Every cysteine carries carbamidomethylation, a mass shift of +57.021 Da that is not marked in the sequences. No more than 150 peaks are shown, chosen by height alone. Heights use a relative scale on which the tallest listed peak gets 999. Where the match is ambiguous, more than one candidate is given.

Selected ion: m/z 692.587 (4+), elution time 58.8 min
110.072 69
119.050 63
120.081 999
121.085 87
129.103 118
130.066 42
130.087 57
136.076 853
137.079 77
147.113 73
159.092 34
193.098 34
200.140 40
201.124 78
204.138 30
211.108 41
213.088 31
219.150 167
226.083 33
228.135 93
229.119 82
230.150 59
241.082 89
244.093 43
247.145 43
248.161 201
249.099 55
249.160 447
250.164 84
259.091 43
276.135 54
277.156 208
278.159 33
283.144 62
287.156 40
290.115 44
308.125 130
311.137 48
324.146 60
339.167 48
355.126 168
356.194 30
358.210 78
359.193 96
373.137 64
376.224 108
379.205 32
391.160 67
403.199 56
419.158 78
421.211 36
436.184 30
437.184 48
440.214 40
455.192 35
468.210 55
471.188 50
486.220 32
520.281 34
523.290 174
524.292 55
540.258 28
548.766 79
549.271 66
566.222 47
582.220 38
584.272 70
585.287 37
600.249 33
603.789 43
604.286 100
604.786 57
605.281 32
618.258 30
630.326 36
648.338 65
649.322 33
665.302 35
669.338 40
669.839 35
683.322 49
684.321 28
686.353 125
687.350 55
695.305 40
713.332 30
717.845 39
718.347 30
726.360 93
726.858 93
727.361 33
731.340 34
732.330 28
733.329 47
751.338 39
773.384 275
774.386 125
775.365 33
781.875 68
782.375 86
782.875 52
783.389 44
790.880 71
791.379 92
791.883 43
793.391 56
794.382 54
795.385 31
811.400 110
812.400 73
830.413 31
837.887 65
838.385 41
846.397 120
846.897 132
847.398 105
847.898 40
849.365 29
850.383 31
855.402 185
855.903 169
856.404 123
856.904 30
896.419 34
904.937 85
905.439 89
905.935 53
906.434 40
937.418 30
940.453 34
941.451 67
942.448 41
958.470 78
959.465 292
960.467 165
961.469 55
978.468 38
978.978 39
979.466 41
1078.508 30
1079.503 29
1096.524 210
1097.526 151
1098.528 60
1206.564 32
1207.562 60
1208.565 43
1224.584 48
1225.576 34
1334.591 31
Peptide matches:
1) YIVQSGYFVEENLQHWSYFQTK isolated at M+1 90%
Theoretical neutral mass: 2765.3126 Da
Bond coverage: 17 of 21
Precursor neutral mass: 2766.319 Da (M+1 peak)
Order taken from the database: Y1-I2, Q4-G6, F19-Q20
Assigned peaks: 120.08 -> imm(F); 136.08 -> imm(Y); 249.16 -> a2; 959.47 -> y7; 773.38 -> y6; 1096.52 -> y8; 277.16 -> b2; 248.16 -> y2; 855.40 -> y13(2+); 523.29 -> y4; 855.90 -> y13(2+) isotope; 355.13 -> internal-EEN-H2O; 219.15 -> internal-FV-CO; 960.47 -> y7 isotope; 1097.53 -> y8 isotope; 846.90 -> y13-H2O(2+) isotope; 308.13 -> internal-SGY; 774.39 -> y6 isotope; 686.35 -> y5; 856.40 -> y13(2+) 2nd isotope; 846.40 -> y13-H2O(2+); 129.10 -> y1-H2O; 811.40 -> b7; 376.22 -> b3; 847.40 -> y13-H2O(2+) 2nd isotope; 604.29 -> y9-NH3(2+); 359.19 -> y3-NH3; 726.36 -> y11(2+); 228.14 -> internal-VQ; 726.86 -> y11(2+) isotope; 791.38 -> y12(2+) isotope; 905.44 -> y14(2+) isotope; 241.08 -> internal-EE-H2O; 121.09 -> imm(F) isotope; 782.38 -> y12-NH3(2+); 904.94 -> y14(2+); 250.16 -> a2 isotope; 229.12 -> internal-VE; 548.77 -> y8(2+); 201.12 -> internal-VE-CO; 958.47 -> b8; 358.21 -> b3-H2O; 137.08 -> imm(Y) isotope; 147.11 -> y1; 812.40 -> b7 isotope; 790.88 -> y12(2+); 110.07 -> imm(H); 781.88 -> y12-H2O(2+); 941.45 -> b8-NH3; 549.27 -> y8(2+) isotope; 648.34 -> b6; 373.14 -> internal-EEN; 324.15 -> internal-HW; 1098.53 -> y8 2nd isotope; 1207.56 -> y9-NH3; 230.15 -> y2-H2O; 130.09 -> y1-NH3; 604.79 -> y9-NH3(2+) isotope; 793.39 -> b7-H2O; 687.35 -> y5 isotope; 961.47 -> y7 2nd isotope; 524.29 -> y4 isotope; 794.38 -> b7-NH3; 276.14 -> internal-FQ; 905.94 -> y14(2+) 2nd isotope; 782.88 -> y12-NH3(2+) isotope; 437.18 -> internal-WSY; 1224.58 -> y9; 290.12 -> internal-SGY-H2O; 259.09 -> internal-EE; 791.88 -> y12(2+) 2nd isotope; 244.09 -> internal-EN; 247.15 -> internal-FV; 603.79 -> y9-H2O(2+); 1208.57 -> y9-NH3 isotope; 211.11 -> internal-VE-H2O; 942.45 -> b8-NH3 isotope; 906.43 -> y14(2+) 3rd isotope; 200.14 -> internal-VQ-CO; 669.34 -> y10(2+); 847.90 -> y13-H2O(2+) 3rd isotope; 978.98 -> y15(2+) isotope; 717.85 -> y11-NH3(2+); 978.47 -> y15(2+); 630.33 -> b6-H2O; 669.84 -> y10(2+) isotope; 455.19 -> internal-SGYF; 159.09 -> imm(W); 940.45 -> b8-H2O; 896.42 -> y14-NH3(2+); 226.08 -> internal-EN-H2O; 727.36 -> y11(2+) 2nd isotope; 278.16 -> b2 isotope; 1206.56 -> y9-H2O; 486.22 -> internal-EENL; 795.39 -> b7-NH3 isotope; 718.35 -> y11-NH3(2+) isotope; 856.90 -> y13(2+) 3rd isotope; 1078.51 -> y8-H2O; 356.19 -> internal-NLQ; 436.18 -> internal-QSGY; 1079.50 -> y8-H2O isotope; 540.26 -> y8-NH3(2+)

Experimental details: This one is from Homo sapiens. Proteolysis: trypsin. Fragmented using HCD.